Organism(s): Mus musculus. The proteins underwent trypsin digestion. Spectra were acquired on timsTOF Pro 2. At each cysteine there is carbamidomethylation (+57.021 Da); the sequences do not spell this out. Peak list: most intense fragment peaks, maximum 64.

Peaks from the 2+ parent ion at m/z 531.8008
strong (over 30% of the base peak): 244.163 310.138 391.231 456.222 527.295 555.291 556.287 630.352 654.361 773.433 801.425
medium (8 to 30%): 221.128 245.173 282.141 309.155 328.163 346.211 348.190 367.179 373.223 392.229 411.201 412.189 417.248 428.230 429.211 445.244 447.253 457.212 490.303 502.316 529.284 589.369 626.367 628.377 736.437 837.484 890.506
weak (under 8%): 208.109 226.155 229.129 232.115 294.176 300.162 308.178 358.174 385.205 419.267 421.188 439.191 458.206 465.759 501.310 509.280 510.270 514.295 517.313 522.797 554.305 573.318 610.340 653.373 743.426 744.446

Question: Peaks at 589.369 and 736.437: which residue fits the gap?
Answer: The gap amounts to 147.068; the matching residue is phenylalanine (F) at residue mass 147.068.

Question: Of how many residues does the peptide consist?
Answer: A total of 9 residues.

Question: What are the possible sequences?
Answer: QPTFVVFPK (prob. 99%)

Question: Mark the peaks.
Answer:
208.109  b2-H2O
226.155  y2-H2O
244.163  y2
309.155  b3-H2O
310.138  b3-NH3
346.211  internal-FVV
348.190  internal-TFV
373.223  y3-H2O
391.231  y3
445.244  internal-PTFV
456.222  b4-H2O
457.212  b4-NH3
490.303  y4
522.797  precursor-H2O 2+
555.291  b5-H2O
589.369  y5
654.361  b6-H2O
736.437  y6
801.425  b7-H2O
837.484  y7

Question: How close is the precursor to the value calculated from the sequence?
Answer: The calculated value is m/z 531.8028, and the resulting error is -3.7 ppm.